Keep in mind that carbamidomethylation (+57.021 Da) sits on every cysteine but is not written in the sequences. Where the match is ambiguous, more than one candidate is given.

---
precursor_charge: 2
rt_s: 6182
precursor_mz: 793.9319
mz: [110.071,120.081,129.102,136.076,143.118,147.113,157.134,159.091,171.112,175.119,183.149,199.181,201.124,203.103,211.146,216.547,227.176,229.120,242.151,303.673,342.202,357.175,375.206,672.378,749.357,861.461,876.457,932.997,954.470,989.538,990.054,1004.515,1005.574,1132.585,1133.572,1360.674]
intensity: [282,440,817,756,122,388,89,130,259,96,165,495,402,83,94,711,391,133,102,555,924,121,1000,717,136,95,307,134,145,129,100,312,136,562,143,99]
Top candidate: LLDIGAGAGFPSLPMK, probability 0.99
Precursor mass error: -2.9 ppm
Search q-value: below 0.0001
Neutral mass: 1585.849 Da
Residues the ladder does not order: G5-A6, G7-A8, G9-F10, P11-L13, P14-M15
Ions assigned:
ion	m/z
imm. F	120.081
y1-H2O+	129.102
int IG-CO	143.118
y1+	147.113
int IG	171.112
int LP-CO	183.149
a2+	199.181
int SL	201.124
int LP	211.146
b2+	227.176
int LD	229.120
int IGA	242.151
b3+	342.202
int DIGA	357.175
y3+	375.206
y6+	672.378
y8+	876.457
y10+	1004.515
y12+	1132.585
y14+	1360.674

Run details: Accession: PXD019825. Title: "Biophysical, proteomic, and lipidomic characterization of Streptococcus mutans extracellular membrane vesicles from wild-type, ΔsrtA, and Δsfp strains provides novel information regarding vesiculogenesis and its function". The sample originates from Streptococcus mutans serotype C. The sample: material: cytoplasmic membrane; medium: Terleckyj defined medium; genotype: wild type. enzyme=trypsin. The instrument in this experiment was Q Exactive HF.